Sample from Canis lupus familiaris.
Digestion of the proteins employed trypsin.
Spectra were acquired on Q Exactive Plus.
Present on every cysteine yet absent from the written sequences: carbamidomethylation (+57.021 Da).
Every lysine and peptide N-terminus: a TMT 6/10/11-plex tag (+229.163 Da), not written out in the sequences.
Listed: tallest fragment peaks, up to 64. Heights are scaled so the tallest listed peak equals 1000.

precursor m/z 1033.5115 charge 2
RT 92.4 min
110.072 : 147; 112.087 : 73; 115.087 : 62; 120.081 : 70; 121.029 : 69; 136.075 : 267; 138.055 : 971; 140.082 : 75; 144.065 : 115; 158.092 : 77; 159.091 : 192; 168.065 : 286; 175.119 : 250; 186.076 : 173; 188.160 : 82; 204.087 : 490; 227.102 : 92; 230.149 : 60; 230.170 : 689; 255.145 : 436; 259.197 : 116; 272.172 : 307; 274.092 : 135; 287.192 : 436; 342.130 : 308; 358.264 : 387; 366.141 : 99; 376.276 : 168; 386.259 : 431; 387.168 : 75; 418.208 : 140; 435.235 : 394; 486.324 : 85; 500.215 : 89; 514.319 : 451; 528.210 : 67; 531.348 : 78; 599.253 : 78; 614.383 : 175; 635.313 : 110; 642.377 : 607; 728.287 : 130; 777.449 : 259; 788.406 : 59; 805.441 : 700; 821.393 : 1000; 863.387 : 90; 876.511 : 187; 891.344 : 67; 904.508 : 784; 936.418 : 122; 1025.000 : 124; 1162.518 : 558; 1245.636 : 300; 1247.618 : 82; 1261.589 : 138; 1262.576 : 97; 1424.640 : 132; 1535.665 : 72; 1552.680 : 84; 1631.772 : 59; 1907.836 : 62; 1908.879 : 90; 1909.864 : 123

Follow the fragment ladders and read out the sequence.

For the precursor at m/z 1033.5115 in charge state 2+, the neutral mass is 2065.008 Da.

y series, read from the C-terminus, beginning at water plus a proton (19.018):
y1 175.119: +156.101 = R
y2 272.172: +97.053 = P
y3 435.235: +163.063 = Y
y5 635.313: +200.078 = a gap, perhaps A + E
y6 821.393: +186.080 = W
y7 936.418: +115.025 = D
y9 1162.518: +226.100 = a gap, perhaps E + P
y10 1261.589: +99.071 = V
y11 1424.640: +163.051 = Y
Delta mass, final y ion to intact peptide (MH+): 641.38 = a gap, not read here

Stepping through the b ions from the N-terminus, beginning from a proton (1.007):
b1 287.192: +286.185 = G with the terminal +229.16
b2 386.259: +99.067 = V
b3 514.319: +128.060 = Q
b4 642.377: +128.058 = Q
b5 805.441: +163.064 = Y
b6 904.508: +99.067 = V
b ion 1245.636: +341.128 = a gap, not read here

That gives GVQQYV(226.100 Da)DW(200.078 Da)YPR; these steps do not settle the rest.

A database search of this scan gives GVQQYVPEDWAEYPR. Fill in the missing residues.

The gap of 226.100 is PE, calculated 226.095.
The gap of 200.078 is AE, calculated 200.080.
Peptide mass: 2065.011 Da (calculated).

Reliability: 99%
Peak annotations:
mz,ion
112.087,immonium R-NH3
136.075,immonium Y
158.092,y1-NH3
159.091,immonium W
175.119,y1
227.102,internal PE
230.170,whole tag
255.145,y2-NH3
259.197,a1
272.172,y2
287.192,b1
342.130,internal PED
358.264,a2
386.259,b2
387.168,internal WAE
418.208,y3-NH3
435.235,y3
486.324,a3
514.319,b3
528.210,internal PEDW
614.383,a4
635.313,y5
642.377,b4
728.287,internal PEDWAE
777.449,a5
788.406,b5-NH3
805.441,b5
821.393,y6
876.511,a6
904.508,b6
936.418,y7
1025.000,precursor-NH3(2+)
1162.518,y9
1245.636,b9
1261.589,y10
1424.640,y11